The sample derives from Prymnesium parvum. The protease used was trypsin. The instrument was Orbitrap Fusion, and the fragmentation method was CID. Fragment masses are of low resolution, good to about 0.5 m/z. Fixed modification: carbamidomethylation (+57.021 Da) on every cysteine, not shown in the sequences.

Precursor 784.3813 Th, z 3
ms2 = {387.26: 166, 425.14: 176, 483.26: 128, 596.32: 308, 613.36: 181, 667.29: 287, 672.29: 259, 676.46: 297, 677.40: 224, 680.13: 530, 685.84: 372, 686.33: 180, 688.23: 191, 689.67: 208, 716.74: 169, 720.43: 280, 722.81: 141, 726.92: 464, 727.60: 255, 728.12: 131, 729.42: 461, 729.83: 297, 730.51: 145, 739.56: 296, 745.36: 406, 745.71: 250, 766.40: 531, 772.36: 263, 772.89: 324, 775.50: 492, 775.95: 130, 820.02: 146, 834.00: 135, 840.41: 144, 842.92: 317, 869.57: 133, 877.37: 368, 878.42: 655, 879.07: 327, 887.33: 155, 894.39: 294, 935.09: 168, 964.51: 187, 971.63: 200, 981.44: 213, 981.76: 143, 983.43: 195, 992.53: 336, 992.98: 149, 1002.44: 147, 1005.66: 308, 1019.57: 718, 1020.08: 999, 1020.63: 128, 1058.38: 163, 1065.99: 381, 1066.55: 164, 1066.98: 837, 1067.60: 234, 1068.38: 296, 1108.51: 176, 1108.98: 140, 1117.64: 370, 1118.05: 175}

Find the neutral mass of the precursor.
2350.122 Da; that is (m/z − 1.00728) times 3.

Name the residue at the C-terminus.
Valine [V].

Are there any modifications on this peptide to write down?
No, none.

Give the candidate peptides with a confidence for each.
GYFDLANISPGHNGHVPLNETV 99%

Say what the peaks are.
483.26 = b4, 596.32 = b5, 667.29 = b6, 672.29 = y6, 685.84 = y13++, 729.42 = y14++, 840.41 = b16++, 842.92 = y16++, 878.42 = y17++, 894.39 = b8, 935.09 = y18++, 964.51 = b9-NH3, 981.44 = b9, 992.53 = y19++, 1002.44 = b19++, 1065.99 = y20++, 1066.98 = b20++, 1117.64 = b21++

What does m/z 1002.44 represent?
The peak at m/z 1002.44 is b19++: the first 19 residues (GYFDLANISPGHNGHVPLN), charge 2+.

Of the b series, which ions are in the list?
b4, b5, b6, b8, b9, b16, b19, b20 and b21.